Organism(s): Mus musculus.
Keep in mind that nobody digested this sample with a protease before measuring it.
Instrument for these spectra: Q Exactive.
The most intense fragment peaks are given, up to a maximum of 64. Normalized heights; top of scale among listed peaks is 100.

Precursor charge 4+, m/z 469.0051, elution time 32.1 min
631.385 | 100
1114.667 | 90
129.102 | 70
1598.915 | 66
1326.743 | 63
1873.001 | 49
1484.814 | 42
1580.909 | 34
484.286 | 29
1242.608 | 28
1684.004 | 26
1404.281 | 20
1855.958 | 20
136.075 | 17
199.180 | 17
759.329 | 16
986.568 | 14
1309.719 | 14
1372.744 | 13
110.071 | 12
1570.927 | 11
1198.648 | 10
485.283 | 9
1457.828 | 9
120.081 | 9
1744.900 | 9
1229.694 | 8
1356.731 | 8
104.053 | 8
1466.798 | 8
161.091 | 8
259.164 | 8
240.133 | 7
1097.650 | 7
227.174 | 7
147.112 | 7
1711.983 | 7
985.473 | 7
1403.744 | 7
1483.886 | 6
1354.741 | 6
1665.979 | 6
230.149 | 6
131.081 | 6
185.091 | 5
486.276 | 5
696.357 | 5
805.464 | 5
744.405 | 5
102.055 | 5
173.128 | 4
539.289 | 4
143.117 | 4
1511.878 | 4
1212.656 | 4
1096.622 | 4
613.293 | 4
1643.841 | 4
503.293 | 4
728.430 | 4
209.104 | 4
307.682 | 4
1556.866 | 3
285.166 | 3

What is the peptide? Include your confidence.
* KEMGTPDVRIDTRLNK 99%

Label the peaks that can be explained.
102.055: immonium E
104.053: immonium M
129.102: y1-H2O+
131.081: y2++
147.112: y1+
230.149: a2+
240.133: b2-H2O+
307.682: y5-NH3++
484.286: int(DVRI)
485.283: int(TRLN)
539.289: y14+++
613.293: b11-NH3++
631.385: y5+
759.329: b7+
1097.650: y9-NH3+
1114.667: y9+
1212.656: y10-NH3+
1229.694: y10+
1242.608: b11+
1309.719: y11-NH3+
1326.743: y11+
1466.798: y13-H2O+
1484.814: y13+
1744.900: y15+
1873.001: precursor+

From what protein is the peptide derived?
Large ribosomal subunit protein eL31 (Rpl31, P62900), residues 55 to 70.

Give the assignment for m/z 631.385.
That's y5+ at m/z 631.385, in other words the last 5 residues (TRLNK), charge 1+.